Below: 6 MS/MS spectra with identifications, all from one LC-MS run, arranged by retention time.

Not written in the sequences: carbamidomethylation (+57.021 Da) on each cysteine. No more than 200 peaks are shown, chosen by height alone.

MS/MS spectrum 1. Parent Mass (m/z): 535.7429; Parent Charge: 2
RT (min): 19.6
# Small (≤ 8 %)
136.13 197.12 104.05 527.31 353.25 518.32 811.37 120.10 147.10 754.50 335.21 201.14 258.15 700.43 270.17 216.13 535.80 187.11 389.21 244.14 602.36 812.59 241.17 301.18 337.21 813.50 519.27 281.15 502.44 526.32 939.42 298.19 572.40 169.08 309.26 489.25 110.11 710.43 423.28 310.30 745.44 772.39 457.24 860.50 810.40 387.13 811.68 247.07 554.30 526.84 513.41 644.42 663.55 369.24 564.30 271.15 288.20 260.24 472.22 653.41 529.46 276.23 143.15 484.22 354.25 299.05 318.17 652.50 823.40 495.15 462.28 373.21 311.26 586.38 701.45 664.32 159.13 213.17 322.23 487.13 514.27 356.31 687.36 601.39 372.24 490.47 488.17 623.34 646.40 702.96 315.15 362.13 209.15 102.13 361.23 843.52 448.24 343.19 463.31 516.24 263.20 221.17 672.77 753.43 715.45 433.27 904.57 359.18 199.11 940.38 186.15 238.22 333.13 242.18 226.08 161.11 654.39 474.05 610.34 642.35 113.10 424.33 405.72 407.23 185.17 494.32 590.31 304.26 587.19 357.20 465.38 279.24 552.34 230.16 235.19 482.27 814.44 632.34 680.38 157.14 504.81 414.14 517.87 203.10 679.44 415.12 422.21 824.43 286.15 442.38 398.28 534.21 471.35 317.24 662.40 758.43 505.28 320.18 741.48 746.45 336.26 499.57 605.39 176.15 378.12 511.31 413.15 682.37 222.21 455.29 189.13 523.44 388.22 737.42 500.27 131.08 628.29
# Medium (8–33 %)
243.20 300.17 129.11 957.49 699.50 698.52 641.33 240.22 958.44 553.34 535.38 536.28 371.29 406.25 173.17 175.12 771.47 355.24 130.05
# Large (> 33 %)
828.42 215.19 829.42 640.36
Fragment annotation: y1 +R at 175.12; y2 +C at 335.21; y3 +A at 406.25; y4 +F at 553.34; y5 +S at 640.36; y6 +M at 771.47; y7 +G at 828.42; y8 +E at 957.49; b2 +LE at 243.20; b3 +G at 300.17; b5 +MS at 518.32; y6-H2O at 753.43; y7-H2O at 810.40; y8-H2O at 939.42; a2 at 215.19; Imm-F at 120.10; y3+i at 407.23; y4+i at 554.30; y5+i at 641.33; y6+i at 772.39; y7+i at 829.42; y8+i at 958.44
Top hit: LEGMSFACR (99%)

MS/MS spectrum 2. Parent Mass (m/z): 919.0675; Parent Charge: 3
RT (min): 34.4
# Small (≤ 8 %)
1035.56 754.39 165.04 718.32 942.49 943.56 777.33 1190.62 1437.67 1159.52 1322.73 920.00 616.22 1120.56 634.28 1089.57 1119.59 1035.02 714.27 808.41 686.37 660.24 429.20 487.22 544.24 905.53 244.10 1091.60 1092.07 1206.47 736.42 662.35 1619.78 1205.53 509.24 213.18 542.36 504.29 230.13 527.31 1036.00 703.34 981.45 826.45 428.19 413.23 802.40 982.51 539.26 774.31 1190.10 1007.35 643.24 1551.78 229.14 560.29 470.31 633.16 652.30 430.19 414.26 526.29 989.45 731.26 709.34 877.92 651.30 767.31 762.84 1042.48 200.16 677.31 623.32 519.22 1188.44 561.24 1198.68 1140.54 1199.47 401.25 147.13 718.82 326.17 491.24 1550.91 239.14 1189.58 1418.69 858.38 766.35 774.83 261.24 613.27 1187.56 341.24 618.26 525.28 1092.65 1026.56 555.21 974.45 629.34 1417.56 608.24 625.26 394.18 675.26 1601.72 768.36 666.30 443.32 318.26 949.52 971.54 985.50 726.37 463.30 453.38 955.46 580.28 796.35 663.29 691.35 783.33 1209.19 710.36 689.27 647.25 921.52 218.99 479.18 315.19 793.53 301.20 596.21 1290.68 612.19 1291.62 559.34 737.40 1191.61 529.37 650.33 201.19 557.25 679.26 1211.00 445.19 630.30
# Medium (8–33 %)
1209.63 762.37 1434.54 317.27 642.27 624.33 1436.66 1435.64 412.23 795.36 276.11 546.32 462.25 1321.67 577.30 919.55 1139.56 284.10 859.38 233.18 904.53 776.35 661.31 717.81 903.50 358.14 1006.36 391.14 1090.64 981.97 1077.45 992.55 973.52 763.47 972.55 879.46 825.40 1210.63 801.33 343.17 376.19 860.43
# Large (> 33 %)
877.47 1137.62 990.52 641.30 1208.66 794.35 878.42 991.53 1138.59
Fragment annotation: y1 +K at 147.13; y3 +GI at 317.27; y5 +ND at 546.32; y7 +TD at 762.37; y8 +D at 877.47; y9 +I at 990.52; y10 +F at 1137.62; y11 +A at 1208.66; y12 +L at 1321.67; y13 +D at 1436.66; b2 +FQ at 276.11; b3 +D at 391.14; b4 +A at 462.25; b5 +D at 577.30; b6 +G at 634.28; b7 +C at 794.35; b9 +PD at 1006.36; b10 +A at 1077.45; b11 +Q at 1205.53; b13 +ND at 1434.54; b13^2 at 717.81; y8-H2O at 859.38; y9-NH3 at 973.52; y10-H2O at 1119.59; y11-H2O at 1190.62; y6 or y12^2 at 661.31; b7-H2O or y14^2 at 776.35; y9-H2O or y18-H2O^2 at 972.55; b4+i at 463.30; b7+i at 795.36; y9-NH3+i at 974.45; y9+i at 991.53; b9+i at 1007.35; y10+i at 1138.59; y12+i at 1322.73; b13+i at 1435.64; y13+i at 1437.67
Top hit: FQDADGCPDAQNDLAFIDTDNDGIK (99%)

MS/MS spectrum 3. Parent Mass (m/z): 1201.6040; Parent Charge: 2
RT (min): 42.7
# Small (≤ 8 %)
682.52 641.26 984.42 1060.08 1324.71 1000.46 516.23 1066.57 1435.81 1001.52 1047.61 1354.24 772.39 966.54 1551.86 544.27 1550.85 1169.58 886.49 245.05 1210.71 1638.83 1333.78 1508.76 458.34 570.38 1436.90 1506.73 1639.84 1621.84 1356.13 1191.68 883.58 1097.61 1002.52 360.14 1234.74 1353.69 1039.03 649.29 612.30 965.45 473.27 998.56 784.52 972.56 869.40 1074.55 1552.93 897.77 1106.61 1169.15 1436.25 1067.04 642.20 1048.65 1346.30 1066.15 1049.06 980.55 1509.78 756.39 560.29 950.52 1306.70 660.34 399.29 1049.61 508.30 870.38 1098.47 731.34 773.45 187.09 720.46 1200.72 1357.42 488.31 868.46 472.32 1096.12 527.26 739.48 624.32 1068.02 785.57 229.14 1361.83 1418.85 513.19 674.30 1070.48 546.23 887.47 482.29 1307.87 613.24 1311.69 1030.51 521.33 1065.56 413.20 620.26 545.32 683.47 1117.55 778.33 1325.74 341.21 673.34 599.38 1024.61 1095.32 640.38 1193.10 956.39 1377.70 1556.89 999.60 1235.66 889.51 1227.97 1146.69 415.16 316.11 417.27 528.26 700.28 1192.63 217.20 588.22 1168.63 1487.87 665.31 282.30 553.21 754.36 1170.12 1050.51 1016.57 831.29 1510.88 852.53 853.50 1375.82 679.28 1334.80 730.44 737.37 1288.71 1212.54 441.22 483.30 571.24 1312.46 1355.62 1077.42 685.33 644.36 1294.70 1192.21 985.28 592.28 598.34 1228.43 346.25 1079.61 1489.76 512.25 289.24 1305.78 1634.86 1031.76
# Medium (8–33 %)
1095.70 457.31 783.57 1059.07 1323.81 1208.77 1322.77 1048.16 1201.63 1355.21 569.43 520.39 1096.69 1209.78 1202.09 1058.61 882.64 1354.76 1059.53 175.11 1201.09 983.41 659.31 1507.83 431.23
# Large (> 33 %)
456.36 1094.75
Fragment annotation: y4 at 520.39; y6 +SI at 720.46; y8 +ET at 950.52; y10 +GV at 1106.61; y11 +Q at 1234.74; y12 +V at 1333.78; b2 +ML at 245.05; b3 +T at 346.25; b4 +A at 417.27; b6 +LN at 644.36; b10 at 1168.63; b12 +QG at 1353.69; b4-H2O at 399.29; b5-H2O at 512.25; a2 at 217.20; a7 at 731.34; y4+i at 521.33; y11+i at 1235.66; y12+i at 1334.80
Top hit: MLTALNDM(+15.99)YVQGVETSIPLYK (90%)

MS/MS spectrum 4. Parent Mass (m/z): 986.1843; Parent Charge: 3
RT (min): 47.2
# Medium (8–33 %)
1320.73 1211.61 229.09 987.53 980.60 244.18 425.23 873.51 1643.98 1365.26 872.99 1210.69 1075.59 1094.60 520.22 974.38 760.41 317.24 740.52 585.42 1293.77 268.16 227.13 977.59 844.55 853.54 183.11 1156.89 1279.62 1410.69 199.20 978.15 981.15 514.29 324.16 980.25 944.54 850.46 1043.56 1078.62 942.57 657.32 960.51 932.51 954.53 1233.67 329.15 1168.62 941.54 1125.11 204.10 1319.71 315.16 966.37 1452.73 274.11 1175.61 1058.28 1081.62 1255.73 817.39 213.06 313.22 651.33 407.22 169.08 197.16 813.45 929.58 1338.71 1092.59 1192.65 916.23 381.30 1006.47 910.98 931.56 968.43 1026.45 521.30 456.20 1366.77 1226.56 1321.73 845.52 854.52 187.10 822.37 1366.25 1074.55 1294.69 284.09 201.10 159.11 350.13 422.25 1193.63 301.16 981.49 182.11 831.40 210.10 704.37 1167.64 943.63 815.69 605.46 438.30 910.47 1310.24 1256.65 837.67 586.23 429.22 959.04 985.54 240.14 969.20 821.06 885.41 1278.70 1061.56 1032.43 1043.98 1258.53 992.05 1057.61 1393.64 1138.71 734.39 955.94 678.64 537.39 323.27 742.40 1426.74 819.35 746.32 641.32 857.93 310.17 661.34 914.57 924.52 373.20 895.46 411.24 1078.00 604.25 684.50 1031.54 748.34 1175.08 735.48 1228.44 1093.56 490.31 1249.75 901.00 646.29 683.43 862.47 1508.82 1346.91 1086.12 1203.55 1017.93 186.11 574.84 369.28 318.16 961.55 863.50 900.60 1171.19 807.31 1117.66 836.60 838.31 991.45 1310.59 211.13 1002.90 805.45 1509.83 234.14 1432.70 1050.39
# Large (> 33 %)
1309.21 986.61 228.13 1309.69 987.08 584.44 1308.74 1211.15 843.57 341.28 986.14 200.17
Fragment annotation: y2 +GK at 204.10; y3 +I at 317.24; y6 +PAV at 584.44; y7 +V at 683.43; y8 +G at 740.52; y9 +I at 853.54; y10 +T at 954.53; y12 +DV at 1168.62; y13 +S at 1255.73; y17^2 at 900.60; y23^2 at 1210.69; y25^2 +PV at 1308.74; y26^2 +I at 1365.26; b2 +QV at 228.13; b3 +I at 341.28; b4 +P at 438.30; b5 +V at 537.39; b25^2 at 1320.73; a2 at 200.17; y6+i at 585.42; y13+i at 1256.65
Top hit: QVIPVATYLDGEYDHSDVTIGVPAVIGK (90%)

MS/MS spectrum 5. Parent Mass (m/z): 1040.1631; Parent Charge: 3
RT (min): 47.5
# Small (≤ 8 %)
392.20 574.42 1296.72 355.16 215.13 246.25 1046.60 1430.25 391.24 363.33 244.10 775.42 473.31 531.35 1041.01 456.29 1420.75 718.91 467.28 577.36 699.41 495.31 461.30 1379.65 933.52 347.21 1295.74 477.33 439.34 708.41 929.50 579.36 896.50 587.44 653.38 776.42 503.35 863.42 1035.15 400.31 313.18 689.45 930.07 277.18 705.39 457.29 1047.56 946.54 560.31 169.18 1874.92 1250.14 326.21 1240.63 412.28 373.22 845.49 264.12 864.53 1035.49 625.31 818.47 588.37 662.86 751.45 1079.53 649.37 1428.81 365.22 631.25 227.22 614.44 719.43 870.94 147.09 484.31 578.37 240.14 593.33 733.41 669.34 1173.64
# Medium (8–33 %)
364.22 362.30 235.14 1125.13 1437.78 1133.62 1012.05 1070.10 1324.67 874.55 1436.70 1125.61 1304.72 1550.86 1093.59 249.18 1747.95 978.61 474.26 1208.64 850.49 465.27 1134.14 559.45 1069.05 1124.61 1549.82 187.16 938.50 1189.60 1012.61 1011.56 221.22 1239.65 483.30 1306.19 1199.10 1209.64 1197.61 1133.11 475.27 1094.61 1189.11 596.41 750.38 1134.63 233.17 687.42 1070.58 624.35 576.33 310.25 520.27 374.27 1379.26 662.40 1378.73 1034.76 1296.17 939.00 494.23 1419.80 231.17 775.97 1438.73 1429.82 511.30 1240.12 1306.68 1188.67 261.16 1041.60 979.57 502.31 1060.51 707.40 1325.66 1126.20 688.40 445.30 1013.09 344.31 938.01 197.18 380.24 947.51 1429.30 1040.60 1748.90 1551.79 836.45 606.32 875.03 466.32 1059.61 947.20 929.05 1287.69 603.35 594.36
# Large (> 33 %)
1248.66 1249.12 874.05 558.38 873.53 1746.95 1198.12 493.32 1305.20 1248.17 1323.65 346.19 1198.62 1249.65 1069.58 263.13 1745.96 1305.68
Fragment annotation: y1 +K at 147.09; y2 +V at 246.25; y4 +GA at 374.27; y5 +S at 461.30; y5^2 at 231.17; y6 +P at 558.38; y7 +E at 687.42; y7^2 at 344.31; y8 +Y at 850.49; y9 +K at 978.61; y10 +D at 1093.59; y11 +D at 1208.64; y12 +D at 1323.65; y12^2 at 662.40; y13 +I at 1436.70; y13^2 at 718.91; y14 +L at 1549.82; y14^2 at 775.42; y16 +PV at 1745.96; y16^2 at 873.53; y17 +E at 1874.92; y17^2 at 938.01; y18^2 +F at 1011.56; y19^2 +D at 1069.05; y20^2 +Q at 1133.11; y21^2 +E at 1197.61; y22^2 +T at 1248.17; y23^2 +L at 1304.72; b2 +MM at 263.13; b3 +T at 364.22; b4 +F at 511.30; b5 +L at 624.35; y12-H2O at 1305.68; b3-H2O at 346.19; b4-H2O at 493.32; b5-H2O at 606.32; b6-H2O at 707.40; b7-H2O at 836.45; b9-H2O at 1079.53; a2 at 235.14; a4 at 483.30; b3+i at 365.22; b4-H2O+i at 494.23; y6+i at 559.45; b5+i at 625.31; y9+i at 979.57; y10+i at 1094.61; y11+i at 1209.64; y12+i at 1324.67; y14+i at 1550.86
Top hit: MMTFLTEQDFEPVLIDDDKYEPSGAVK (99%)

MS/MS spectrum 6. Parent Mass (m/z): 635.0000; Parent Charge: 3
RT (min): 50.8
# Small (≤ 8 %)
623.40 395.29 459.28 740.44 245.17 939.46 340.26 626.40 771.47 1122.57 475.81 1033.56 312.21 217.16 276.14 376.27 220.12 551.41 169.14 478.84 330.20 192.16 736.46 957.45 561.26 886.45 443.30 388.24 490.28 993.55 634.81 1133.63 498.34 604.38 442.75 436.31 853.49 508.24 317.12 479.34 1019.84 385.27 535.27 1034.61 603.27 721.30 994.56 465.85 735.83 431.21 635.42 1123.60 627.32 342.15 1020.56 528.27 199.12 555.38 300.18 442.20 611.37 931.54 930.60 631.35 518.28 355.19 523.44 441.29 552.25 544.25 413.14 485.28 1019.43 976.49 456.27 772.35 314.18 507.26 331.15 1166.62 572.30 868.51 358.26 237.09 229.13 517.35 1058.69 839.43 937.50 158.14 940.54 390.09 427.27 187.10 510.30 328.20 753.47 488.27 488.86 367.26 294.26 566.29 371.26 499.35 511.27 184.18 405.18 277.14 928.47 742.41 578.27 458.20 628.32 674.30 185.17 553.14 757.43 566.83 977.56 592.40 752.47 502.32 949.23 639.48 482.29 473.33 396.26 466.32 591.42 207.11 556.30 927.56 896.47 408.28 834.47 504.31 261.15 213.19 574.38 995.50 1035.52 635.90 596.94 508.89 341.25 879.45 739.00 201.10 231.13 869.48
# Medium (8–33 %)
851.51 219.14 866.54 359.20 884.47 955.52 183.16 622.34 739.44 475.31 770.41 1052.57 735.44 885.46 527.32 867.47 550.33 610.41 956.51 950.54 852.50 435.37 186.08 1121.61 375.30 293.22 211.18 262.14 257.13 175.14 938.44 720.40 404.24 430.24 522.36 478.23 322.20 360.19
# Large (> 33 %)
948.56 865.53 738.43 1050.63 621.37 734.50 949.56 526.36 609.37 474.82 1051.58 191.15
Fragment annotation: y1 +R at 175.14; y2 +S at 262.14; y3 +L at 375.30; y4 +F at 522.36; y5 +S at 609.37; y6 +E at 738.43; y7 +I at 851.51; y8 +P at 948.56; y8^2 at 474.82; y10 +NA at 1133.63; b2 +MP at 229.13; b3 +T at 330.20; b4 +P at 427.27; b5 +V at 526.36; b7 +PF at 770.41; b8 +N at 884.47; b9 +A at 955.52; b9^2 at 478.23; y6-H2O at 720.40; b2-H2O at 211.18; b9-NH3 at 938.44; y4+i at 523.44; b5+i at 527.32; y5+i at 610.41; y6-H2O+i at 721.30; b7+i at 771.47; y7+i at 852.50; b8+i at 885.46; b9-NH3+i at 939.46; b9+i at 956.51
Top hit: MPTPVPFNAPIESFLSR (99%)

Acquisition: Sample organism: Nitrosopumilus maritimus SCM1. Sample details: strain: SCM1; material: whole cells; medium: trace metal clean medium with 1 mM ammonia. The sample was digested using trypsin. For these measurements the instrument was Orbitrap Fusion. Low-resolution MS/MS; allow 0.5 m/z on fragment masses.